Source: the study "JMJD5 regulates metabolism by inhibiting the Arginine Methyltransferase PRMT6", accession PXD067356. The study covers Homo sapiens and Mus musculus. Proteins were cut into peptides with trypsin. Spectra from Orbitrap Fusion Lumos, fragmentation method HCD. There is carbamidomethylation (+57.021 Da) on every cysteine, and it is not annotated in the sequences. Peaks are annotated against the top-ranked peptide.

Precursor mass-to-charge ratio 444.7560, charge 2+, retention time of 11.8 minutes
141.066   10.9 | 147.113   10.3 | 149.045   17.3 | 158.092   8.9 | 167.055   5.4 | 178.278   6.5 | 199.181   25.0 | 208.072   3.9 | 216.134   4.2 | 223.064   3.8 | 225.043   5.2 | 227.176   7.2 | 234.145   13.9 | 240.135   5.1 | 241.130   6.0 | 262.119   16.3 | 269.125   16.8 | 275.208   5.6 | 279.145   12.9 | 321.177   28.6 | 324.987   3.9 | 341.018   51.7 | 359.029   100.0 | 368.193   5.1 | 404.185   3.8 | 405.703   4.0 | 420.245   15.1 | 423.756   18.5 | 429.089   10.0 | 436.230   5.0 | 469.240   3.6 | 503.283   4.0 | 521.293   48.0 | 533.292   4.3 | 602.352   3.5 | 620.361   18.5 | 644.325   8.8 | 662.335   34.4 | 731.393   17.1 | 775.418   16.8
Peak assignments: 147.113 (y(1)); 234.145 (y(2)); 533.292 (y(5)); 662.335 (y(6)); 775.418 (y(7)); 227.176 (b(2)); 216.134 (y(2)-H2O); 644.325 (y(6)-H2O); 199.181 (a(2))
Likeliest peptide: LIEADISK
Probability: 0.85
Could also be: LLEEEKK, 0.05
Modifications: none
Elemental formula: C39H69N9O14
Precursor mass error: +1.2 ppm
Cleavages seen: 5 of 7